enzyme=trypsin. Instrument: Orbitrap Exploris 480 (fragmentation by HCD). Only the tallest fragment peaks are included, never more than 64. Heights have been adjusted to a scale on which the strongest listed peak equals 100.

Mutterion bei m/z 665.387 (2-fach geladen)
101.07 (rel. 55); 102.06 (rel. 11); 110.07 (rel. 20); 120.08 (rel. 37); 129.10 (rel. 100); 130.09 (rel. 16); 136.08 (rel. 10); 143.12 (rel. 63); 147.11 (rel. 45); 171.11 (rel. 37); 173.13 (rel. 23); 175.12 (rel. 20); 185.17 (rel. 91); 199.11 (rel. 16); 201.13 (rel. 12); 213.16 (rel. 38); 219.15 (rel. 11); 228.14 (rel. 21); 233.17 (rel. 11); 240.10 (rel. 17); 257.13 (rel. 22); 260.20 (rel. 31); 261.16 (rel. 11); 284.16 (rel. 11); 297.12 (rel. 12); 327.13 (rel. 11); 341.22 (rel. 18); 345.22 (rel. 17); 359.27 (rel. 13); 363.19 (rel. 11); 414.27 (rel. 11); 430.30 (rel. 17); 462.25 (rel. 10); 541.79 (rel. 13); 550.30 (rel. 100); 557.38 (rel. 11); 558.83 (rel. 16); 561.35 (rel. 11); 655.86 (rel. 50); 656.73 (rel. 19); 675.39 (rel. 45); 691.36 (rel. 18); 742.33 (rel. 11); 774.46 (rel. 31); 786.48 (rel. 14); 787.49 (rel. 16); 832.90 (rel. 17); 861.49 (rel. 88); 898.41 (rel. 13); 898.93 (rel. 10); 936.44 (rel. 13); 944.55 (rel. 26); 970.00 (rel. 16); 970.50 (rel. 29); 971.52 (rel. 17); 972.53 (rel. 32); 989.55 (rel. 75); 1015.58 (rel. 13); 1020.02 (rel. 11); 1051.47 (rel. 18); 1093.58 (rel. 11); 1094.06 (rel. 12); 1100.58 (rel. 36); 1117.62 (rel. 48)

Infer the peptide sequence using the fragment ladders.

A precursor at m/z 665.387 with charge 2+ means a neutral mass of 1328.759 Da.

Series: y; read from: C-terminus; start: water plus a proton (19.018):
y1 147.11: +128.09 = K
y2 260.20: +113.09 = L/I
y3 359.27: +99.07 = V
y4 430.30: +71.03 = A
y5 561.35: +131.05 = M
y6 675.39: +114.04 = N
y7 774.46: +99.07 = V
y8 861.49: +87.03 = S
y9 989.55: +128.06 = Q
y10 1117.62: +128.07 = Q
Taking the last y ion from MH+ leaves 212.15 = a mass that would fit L/I + V

The b ions, taken from the N-terminus, build up from a proton (1.007):
b2 213.16: +212.15 = a mass that would fit L/I + V
b3 341.22: +128.06 = Q
b ion 971.52: +630.30 = a stretch that the mass alone does not identify
MH+ - H2O - last b ion: 340.24 = a stretch that the mass alone does not identify

What the steps support is [212.15 Da]QQSVNMAVLK; they leave the rest open. Each L may be isoleucine.

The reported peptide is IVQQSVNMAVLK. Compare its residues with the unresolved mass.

212.15 Da is IV, whose residues add up to 212.152.
Whole peptide: calculated 1328.749 Da, measured 1328.759.

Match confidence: secure
Peaks accounted for: 147.11 is y1, 260.20 is y2, 359.27 is y3, 430.30 is y4, 561.35 is y5, 675.39 is y6, 774.46 is y7, 861.49 is y8, 989.55 is y9, 1117.62 is y10, 213.16 is b2, 341.22 is b3, 971.52 is b9, 129.10 is y1-H2O, 130.09 is y1-NH3, 972.53 is y9-NH3, 1100.58 is y10-NH3, 550.30 is y10-H2O++, 185.17 is a2, 143.12 is internal AV-CO, 171.11 is internal AV, 228.14 is internal VQ, 257.13 is internal QQ, 101.07 is Imm-Q